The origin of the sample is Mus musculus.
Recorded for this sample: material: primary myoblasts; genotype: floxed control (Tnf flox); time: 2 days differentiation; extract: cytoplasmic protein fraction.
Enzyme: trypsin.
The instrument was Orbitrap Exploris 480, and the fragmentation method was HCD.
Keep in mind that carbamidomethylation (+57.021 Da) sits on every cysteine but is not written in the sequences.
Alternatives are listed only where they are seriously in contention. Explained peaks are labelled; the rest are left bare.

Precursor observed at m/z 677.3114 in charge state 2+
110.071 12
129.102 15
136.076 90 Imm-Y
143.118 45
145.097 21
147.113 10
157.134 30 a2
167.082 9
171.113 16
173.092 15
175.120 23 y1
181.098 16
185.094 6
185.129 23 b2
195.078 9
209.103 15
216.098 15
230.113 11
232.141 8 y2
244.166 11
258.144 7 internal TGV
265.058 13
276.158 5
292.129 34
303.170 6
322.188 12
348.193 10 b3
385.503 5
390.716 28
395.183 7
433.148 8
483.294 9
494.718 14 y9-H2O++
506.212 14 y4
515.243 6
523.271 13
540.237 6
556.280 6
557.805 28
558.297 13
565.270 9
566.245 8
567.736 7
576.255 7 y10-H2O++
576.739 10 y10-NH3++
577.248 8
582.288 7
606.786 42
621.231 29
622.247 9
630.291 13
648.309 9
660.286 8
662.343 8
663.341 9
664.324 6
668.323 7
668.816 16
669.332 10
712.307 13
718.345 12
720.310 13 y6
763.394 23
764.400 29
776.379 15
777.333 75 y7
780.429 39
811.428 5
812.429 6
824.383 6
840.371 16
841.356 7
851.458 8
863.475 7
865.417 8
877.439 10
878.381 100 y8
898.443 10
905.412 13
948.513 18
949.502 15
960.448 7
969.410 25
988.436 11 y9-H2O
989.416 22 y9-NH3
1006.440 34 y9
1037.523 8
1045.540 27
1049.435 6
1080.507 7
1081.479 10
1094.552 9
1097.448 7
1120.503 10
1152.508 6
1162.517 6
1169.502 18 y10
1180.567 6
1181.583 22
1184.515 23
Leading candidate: ALYQTGVDNCGR 90%
Modifications: only the fixed ones
Monoisotopic mass: 1352.6143 Da
Bonds covered: 8 of 11
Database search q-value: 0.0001
Protein: Ganglioside-induced differentiation-associated protein 2 (Gdap2, Q9DBL2)
Organism: Mus musculus